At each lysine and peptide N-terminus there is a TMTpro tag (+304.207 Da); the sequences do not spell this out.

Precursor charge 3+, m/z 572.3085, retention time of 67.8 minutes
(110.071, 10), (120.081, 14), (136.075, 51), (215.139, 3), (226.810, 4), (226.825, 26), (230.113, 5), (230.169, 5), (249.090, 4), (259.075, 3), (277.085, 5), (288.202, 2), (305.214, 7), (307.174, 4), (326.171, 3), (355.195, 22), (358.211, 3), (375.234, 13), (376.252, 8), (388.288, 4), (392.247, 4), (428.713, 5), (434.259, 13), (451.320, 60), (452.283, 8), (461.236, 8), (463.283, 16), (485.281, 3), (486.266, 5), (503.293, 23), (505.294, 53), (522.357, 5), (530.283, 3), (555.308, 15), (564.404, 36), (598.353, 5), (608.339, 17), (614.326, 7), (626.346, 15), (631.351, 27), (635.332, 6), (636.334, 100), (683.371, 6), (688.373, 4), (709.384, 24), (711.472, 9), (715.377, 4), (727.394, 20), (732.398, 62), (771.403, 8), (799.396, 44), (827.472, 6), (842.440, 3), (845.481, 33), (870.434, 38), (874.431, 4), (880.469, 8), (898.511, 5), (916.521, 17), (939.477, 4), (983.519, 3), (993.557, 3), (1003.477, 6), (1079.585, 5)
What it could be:
1. EAMYALTQQSLR	99%
Theoretical neutral mass: 1713.9044 Da
Intensity explained: 60%
Bond coverage: 10 of 11
Protein: Uncharacterized protein (Bd3345, Q6MI31)
Neutral mass: 1713.904 Da
Assigned peaks: immonium Y = 136.08 | internal-LT = 215.14 | internal-TQ = 230.11 | y2 = 288.20 | tag ion = 305.21 | y5-H2O++ = 307.17 | y3-NH3 = 358.21 | y3 = 375.23 | b1 = 434.26 | y4-H2O = 485.28 | y4-NH3 = 486.27 | y4 = 503.29 | b2 = 505.29 | a3 = 608.34 | y5-NH3 = 614.33 | y5 = 631.35 | b3 = 636.33 | y6-NH3 = 715.38 | y6 = 732.40 | a4 = 771.40 | b4 = 799.40 | y7-H2O = 827.47 | a5 = 842.44 | y7 = 845.48 | b5 = 870.43 | y8-H2O = 898.51 | y8 = 916.52 | b6 = 983.52 | y9 = 1079.59

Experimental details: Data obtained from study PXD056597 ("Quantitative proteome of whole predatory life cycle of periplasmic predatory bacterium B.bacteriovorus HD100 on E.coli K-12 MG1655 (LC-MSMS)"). Sample species: Bdellovibrio bacteriovorus HD100. The sample: strain: HD100 and K-12 MG1655; material: cell pellet; genotype: wild type; medium: Ca/HEPES buffer. Proteolysis was carried out with trypsin. The mass spectrometer was Orbitrap Fusion Lumos.